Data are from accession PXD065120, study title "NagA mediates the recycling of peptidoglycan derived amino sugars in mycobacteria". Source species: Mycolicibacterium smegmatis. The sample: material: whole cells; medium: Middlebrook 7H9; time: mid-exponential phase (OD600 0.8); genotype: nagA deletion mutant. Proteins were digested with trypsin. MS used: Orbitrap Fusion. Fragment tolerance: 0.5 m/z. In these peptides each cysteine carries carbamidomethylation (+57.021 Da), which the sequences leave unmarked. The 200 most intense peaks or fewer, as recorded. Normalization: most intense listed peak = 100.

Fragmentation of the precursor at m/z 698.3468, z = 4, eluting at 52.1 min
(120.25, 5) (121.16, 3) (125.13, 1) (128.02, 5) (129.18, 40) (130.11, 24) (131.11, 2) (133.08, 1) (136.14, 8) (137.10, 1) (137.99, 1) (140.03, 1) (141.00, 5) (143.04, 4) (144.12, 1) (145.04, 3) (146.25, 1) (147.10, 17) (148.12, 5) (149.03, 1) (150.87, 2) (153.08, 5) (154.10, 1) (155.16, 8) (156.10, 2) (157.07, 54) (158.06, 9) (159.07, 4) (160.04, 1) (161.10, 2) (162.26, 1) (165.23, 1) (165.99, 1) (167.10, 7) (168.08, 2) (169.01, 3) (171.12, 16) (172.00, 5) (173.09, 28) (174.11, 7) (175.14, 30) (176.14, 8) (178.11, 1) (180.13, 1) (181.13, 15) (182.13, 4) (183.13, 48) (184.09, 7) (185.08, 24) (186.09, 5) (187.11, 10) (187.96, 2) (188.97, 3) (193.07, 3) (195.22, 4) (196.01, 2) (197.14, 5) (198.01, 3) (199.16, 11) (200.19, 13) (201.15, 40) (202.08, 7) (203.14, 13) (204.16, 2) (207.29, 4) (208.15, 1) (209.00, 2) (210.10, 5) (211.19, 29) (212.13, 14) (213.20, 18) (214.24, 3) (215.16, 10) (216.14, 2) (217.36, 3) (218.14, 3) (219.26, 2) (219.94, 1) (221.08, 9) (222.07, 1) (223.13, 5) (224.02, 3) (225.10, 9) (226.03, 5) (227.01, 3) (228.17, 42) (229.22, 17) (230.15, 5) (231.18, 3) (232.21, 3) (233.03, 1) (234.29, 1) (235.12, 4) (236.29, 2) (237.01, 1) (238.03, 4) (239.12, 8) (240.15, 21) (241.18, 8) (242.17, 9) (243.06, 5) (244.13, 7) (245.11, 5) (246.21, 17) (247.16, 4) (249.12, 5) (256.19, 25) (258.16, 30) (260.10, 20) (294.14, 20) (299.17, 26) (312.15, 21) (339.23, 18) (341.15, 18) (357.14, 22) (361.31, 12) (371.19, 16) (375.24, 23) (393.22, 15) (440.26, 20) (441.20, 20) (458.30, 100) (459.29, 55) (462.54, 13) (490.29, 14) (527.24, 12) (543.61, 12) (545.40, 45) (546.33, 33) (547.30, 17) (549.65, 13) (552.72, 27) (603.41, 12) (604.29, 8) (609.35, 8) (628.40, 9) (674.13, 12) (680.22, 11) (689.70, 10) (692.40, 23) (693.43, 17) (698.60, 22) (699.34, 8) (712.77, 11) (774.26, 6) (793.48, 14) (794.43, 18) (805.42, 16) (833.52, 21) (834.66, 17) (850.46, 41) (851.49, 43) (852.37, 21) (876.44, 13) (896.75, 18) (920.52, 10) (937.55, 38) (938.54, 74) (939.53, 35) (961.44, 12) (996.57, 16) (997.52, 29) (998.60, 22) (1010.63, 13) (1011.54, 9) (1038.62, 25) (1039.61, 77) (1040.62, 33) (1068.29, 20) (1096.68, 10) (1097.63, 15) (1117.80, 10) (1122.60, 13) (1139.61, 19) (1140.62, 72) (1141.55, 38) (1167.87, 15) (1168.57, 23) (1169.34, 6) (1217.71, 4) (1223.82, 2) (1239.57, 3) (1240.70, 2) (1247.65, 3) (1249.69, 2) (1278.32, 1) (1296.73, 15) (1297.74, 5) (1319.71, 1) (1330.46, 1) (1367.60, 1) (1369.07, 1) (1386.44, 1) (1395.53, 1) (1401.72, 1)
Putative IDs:
  SGTPITVDVEGHGRHEELASDIDLSR | 0.90
Monoisotopic mass: 2789.3580 Da | Share of listed intensity explained: 12% | Bond coverage: 13 of 25 | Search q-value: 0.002 | Stretches of unproven order: S1-G2, P4-T6, V9-E10, G11-H15, E16-L18, S20-D21, L24-S25
Fragment assignments:
  175.14 y1
  375.24 y3
  490.29 y4
  603.41 y5
  805.42 y7
  876.44 y8
  1247.65 y11
  896.75 y16²⁺
  1010.63 y18²⁺
  1068.29 y19²⁺
  1117.80 y20²⁺
  145.04 b2
  246.21 b3
  157.07 y1-H2O
  244.13 y2-H2O
  228.17 b3-H2O
  218.14 a3